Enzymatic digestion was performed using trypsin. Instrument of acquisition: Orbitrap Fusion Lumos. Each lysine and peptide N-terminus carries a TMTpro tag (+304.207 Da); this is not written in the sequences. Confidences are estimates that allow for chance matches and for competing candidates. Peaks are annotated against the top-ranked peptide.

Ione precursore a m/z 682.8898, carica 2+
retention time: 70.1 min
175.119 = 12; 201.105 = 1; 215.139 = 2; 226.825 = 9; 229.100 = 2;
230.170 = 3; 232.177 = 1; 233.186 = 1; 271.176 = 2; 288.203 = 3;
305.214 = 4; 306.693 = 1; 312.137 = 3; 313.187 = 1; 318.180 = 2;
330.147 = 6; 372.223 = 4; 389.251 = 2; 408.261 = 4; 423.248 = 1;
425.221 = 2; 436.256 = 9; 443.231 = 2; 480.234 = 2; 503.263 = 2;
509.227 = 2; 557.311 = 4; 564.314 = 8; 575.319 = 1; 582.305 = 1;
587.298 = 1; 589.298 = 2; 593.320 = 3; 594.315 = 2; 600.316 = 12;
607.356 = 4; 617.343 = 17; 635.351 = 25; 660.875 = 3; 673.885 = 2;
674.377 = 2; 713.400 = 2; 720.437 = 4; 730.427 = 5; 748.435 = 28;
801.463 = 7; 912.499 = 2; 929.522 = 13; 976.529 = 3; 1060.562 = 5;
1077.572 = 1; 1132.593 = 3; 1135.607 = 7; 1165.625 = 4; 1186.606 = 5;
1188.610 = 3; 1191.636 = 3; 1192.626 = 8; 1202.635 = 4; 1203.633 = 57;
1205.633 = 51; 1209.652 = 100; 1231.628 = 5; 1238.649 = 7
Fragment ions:
175.119  y1
288.203  y2
389.251  y3
617.343  y5
730.427  y6
801.463  y7
929.522  y8
436.256  b1
564.314  b2
635.351  b3
748.435  b4
976.529  b6
1077.572  b7
271.176  y2-NH3
372.223  y3-NH3
503.263  y4-NH3
600.316  y5-NH3
713.400  y6-NH3
912.499  y8-NH3
408.261  a1
607.356  a3
720.437  a4
673.885  prec-H2O++
674.377  prec-NH3++
312.137  internal PMT-H2O
313.187  internal QAI
330.147  internal PMT
443.231  internal IPMT
305.214  cleaved tag
Proposed peptides: {"MQAIPMTLR": 0.99}
Precursor mass error: +0.7 ppm | Residues the ladder does not order: P5-M6